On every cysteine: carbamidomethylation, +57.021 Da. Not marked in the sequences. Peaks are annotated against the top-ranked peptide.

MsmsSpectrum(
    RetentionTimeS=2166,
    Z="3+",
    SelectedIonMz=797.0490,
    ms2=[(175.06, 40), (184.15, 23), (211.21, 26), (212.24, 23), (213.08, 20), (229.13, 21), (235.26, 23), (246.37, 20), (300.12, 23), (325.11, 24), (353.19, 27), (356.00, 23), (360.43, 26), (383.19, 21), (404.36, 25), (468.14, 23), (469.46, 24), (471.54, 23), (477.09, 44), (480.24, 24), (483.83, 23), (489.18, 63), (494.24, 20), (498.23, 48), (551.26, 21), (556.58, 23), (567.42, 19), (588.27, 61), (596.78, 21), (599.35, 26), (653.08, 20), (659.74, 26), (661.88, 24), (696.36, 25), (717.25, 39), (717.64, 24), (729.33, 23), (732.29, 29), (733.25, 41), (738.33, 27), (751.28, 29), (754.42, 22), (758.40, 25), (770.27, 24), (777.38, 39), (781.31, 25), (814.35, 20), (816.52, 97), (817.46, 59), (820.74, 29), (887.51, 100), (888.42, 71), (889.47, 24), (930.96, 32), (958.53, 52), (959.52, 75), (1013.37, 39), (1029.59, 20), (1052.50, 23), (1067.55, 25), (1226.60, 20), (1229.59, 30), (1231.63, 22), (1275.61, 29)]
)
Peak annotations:
175.06: y1 +R
489.18: y4 +EGQ
588.27: y5 +V
717.25: y6 +E
816.52: y7 +V
887.51: y8 +A
958.53: y9 +A
1029.59: y10 +A
1275.61: y12 +DM
781.31: y15++ +LAT
732.29: b7
1013.37: b10 +PLA
1229.59: b12 +TD
817.46: y7 13C
888.42: y8 13C
Likeliest peptide: AYGDDPLPLATDMAAAVEVEGQR - 99%
Chemical formula: C102H161N27O37S | Calculated mass: 2388.1267 Da | Mass error: -0.7 ppm | Matched intensity: 37% | Backbone bonds with an ion: 13 of 22 | Taxon: Chlamydomonas reinhardtii

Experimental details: Species: Chlamydomonas reinhardtii. The sample: material: cells; genotype: expressing Venus-3xFLAG-tagged chloroplast protein; treatment: anti-FLAG affinity purification; medium: TP medium, air bubbling, 150 umol photons m-2 s-1 light; extract: FLAG pull-down eluate, in-gel tryptic digest. Protease used: trypsin. Analysis was carried out on Orbitrap Fusion Lumos. The fragment scans are low resolution (about ±0.5 m/z).